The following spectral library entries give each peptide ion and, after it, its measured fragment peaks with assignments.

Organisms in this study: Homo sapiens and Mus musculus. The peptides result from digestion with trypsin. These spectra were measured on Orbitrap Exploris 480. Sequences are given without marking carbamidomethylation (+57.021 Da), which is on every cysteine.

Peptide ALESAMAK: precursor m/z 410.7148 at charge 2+
120.081; 16
129.066; 17
129.102; 76 y1-18
130.086; 31 y1-17
136.075; 20
147.112; 58 y1
157.133; 100 a2
173.128; 13
175.119; 56
185.128; 23 b2
201.123; 21 y2-17
207.076; 22
215.139; 13
217.137; 16
218.150; 26 y2
224.103; 16
227.102; 13
270.108; 13 int. ESA-18
288.119; 18 int. ESA
288.203; 16
311.171; 16
312.179; 6
316.158; 8
325.166; 16
349.190; 15 y3
353.704; 6
360.198; 7
374.171; 5
375.234; 6
401.149; 5
419.244; 5
420.225; 6 y4
423.224; 17
443.219; 4
461.246; 28
507.258; 23 y5
515.295; 7
534.255; 22
552.266; 17
563.297; 30
574.332; 18
603.346; 5
609.347; 9
613.293; 3
618.290; 11 y6-18
636.302; 41 y6
649.318; 9
674.329; 3
692.337; 10
706.336; 10
716.326; 7
722.334; 2
749.363; 16
Reliability: 99%